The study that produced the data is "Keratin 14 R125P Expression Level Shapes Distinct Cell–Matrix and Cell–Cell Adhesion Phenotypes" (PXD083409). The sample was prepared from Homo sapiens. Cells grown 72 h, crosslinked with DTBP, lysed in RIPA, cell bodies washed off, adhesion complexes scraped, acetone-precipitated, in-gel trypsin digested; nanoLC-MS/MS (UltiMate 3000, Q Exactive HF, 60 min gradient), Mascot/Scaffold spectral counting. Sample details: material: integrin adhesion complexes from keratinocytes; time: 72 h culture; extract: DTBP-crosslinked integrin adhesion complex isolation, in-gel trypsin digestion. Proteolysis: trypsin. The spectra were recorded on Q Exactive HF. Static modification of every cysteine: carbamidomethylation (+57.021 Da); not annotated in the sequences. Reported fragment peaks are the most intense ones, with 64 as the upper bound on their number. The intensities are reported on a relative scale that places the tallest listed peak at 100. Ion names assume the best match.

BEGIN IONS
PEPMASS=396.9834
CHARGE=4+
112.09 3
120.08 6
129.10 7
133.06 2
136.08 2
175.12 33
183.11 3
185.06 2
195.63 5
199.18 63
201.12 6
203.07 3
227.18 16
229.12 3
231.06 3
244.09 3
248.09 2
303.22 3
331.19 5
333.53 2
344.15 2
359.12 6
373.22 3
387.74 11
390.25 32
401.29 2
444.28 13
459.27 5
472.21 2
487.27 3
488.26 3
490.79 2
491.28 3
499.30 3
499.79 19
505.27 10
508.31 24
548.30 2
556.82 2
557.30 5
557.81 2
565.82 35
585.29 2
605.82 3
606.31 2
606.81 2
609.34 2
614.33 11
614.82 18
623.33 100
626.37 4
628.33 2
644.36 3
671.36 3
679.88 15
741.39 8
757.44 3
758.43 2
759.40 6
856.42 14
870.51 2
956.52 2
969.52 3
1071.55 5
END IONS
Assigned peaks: 175.12 y1 +R; 303.22 y2 +K; 390.25 y3 +S; 195.63 y3++; 505.27 y4 +N[Deamidated]; 331.19 y5++ +R; 387.74 y6++ +L; 444.28 y7++ +L; 508.31 y8++ +Q; 565.82 y9++ +D; 623.33 y10++ +D; 679.88 y11++ +I; 491.28 y12+++ +L; 227.18 b2 +LL; 373.22 y3-NH3; 487.27 y4-H2O; 499.30 y8-H2O++; 499.79 y8-NH3++; 556.82 y9-H2O++; 557.30 y9-NH3++; 614.33 y10-H2O++; 614.82 y10-NH3++; 671.36 y11-NH3++; 199.18 a2; 185.06 internal N[Deamidated]S-H2O; 201.12 internal ID-CO; 203.07 internal N[Deamidated]S; 229.12 internal ID; 231.06 internal DD; 244.09 internal DQ; 359.12 internal DDQ; 472.21 internal IDDQ; 112.09 Imm-R-NH3
Best match: LLIDDQLLRN[Deamidated]SKR
Chance of being right: 99%
PTMs: deamidation on N10 | Chemical formula: C68H121N21O22 | Calculated mass: 1583.8995 Da | Mass error: +3.1 ppm | Explained intensity: 81% | From protein: Laminin subunit alpha-3 (LAMA3, Q16787) | Organism: Homo sapiens | Measured neutral mass: 1583.904 Da | Residues the ladder does not order: none